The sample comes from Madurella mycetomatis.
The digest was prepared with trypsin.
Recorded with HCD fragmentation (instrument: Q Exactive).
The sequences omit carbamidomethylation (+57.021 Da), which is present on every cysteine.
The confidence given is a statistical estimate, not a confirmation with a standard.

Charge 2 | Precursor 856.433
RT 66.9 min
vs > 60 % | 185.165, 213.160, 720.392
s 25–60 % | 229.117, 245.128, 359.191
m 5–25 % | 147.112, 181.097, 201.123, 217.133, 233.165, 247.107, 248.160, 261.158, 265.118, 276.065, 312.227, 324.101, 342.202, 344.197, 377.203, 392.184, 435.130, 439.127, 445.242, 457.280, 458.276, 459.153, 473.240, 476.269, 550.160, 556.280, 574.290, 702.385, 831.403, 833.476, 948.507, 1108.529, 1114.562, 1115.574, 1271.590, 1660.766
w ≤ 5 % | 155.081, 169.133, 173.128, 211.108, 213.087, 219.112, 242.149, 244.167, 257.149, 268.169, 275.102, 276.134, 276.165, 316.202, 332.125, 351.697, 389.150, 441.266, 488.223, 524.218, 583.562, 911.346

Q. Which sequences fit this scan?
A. VIVEYCDIPFVETK
Estimated confidence: near certain
Runners-up: n/a

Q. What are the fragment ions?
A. 147.11 y1, 185.17 a2, 201.12 int VE-CO, 211.11 int VE-H2O, 213.16 b2, 217.13 int PF-CO, 229.12 int VE, 245.13 int PF, 248.16 y2, 276.07 int CD, 312.23 b3, 324.10 int YC, 342.20 int IVE, 344.20 int PFV, 359.19 y3-H2O, 377.20 y3, 389.15 int CDI, 392.18 int VEY, 439.13 int YCD, 441.27 b4, 457.28 int IPFV, 473.24 int DIPF, 476.27 y4, 574.29 int PFVET, 702.39 y6-H2O, 720.39 y6, 833.48 y7, 948.51 y8, 1108.53 y9, 1271.59 y10

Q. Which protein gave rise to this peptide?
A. Peptide hydrolase (MMYC01_207169, A0A175VYK0), residues 314 to 327.

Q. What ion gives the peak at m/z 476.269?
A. That peak, m/z 476.269, is y4: the last 4 residues (VETK), charge 1+.

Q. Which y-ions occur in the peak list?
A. y1, y2, y3, y4, y6, y7, y8, y9 and y10.

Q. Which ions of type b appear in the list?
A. b2, b3 and b4.